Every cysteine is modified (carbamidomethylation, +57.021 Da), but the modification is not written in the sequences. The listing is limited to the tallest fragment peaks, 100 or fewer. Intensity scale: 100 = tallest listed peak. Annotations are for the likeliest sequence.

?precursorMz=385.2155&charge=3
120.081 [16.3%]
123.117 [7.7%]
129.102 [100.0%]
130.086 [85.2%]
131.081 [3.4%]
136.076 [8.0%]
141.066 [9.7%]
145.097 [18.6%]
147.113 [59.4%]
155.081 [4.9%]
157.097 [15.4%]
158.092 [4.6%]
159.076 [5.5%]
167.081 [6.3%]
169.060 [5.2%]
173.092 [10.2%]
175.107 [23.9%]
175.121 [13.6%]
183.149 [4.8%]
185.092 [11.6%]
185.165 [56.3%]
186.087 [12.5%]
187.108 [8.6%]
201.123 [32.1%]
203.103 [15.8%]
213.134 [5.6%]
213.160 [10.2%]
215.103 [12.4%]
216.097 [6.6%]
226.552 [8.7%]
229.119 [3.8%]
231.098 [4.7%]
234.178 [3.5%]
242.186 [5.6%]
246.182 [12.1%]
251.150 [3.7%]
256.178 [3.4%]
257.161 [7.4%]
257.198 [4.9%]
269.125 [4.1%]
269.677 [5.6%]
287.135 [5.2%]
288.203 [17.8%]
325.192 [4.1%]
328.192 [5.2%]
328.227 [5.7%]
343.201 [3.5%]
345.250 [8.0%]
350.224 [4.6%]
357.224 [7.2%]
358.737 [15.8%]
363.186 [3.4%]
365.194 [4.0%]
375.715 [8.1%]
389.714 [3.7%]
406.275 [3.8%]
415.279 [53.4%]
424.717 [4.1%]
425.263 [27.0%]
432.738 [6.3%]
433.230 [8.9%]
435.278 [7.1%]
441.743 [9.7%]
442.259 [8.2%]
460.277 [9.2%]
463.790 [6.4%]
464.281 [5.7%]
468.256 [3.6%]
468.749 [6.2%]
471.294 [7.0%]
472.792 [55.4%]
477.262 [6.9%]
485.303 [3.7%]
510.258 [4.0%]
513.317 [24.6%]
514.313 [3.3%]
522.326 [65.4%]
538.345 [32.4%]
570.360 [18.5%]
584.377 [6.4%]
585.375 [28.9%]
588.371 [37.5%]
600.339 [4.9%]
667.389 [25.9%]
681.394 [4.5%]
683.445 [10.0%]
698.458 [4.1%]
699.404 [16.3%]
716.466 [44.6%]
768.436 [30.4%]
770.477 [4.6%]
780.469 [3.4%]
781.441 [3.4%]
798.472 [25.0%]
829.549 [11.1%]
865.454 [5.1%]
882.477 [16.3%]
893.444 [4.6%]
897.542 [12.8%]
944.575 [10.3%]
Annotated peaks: {"175.121": "y1 +R", "781.441": "y7", "159.076": "b2 +GT", "882.477": "b9", "441.743": "b9^2", "158.092": "y1-17", "865.454": "y8-17", "141.066": "b2-18", "432.738": "b9-18^2", "131.081": "a2"}
Possible peptides:
- GTLTTSIAHPR (0.85)
Mods: none
Calculated monoisotopic mass: 1152.6251 Da
Error: -0.4 ppm
Species: Fervidobacterium pennivorans
Observed mass: 1152.625 Da

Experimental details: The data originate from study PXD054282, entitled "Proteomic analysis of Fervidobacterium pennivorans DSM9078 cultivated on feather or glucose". Organism(s): Fervidobacterium pennivorans DSM 9078. Sample conditions: strain: DSM 9078; genome: CP003260. Proteins were proteolysed with trypsin. These spectra were measured on Orbitrap Exploris 480.